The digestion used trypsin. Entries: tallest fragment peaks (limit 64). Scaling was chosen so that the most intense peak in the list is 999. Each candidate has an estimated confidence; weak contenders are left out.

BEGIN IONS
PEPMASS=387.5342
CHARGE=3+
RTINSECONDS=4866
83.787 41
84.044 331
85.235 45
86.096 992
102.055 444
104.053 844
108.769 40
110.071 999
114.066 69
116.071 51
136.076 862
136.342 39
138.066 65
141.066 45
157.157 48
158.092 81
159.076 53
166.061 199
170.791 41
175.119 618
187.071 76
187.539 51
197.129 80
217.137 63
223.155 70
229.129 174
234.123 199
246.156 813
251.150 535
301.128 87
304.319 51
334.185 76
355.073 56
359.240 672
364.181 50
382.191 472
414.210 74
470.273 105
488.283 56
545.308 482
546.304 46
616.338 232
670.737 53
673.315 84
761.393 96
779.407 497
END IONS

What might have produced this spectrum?
MLHYAGELAR
Assignment confidence: 99%
Next best: n/a

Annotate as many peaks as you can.
H immonium: 110.07
L/I immonium: 86.10
Y immonium: 136.08
M immonium: 104.05
y(2): 246.16
y(3): 359.24
y(1): 175.12
LH internal: 251.15
y(7): 779.41
y(5): 545.31
b(3): 382.19
E immonium: 102.06
E-H2O immonium: 84.04
y(6): 616.34
y(2)-NH3: 229.13
y(4)-H2O: 470.27
y(7)-H2O: 761.39
HY internal: 301.13
b(6): 673.32
y(1)-NH3: 158.09
GE internal: 187.07
LH-CO internal: 223.16
a(2): 217.14
y(4): 488.28
GE-CO internal: 159.08
b(3)-H2O: 364.18

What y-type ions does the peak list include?
y1, y2, y3, y4, y5, y6 and y7.

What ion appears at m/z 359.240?
At m/z 359.240: y(3), corresponding to the last 3 residues (LAR), charge 1+.

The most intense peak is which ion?
The m/z 110.071 peak is H immonium, meaning the immonium ion of histidine.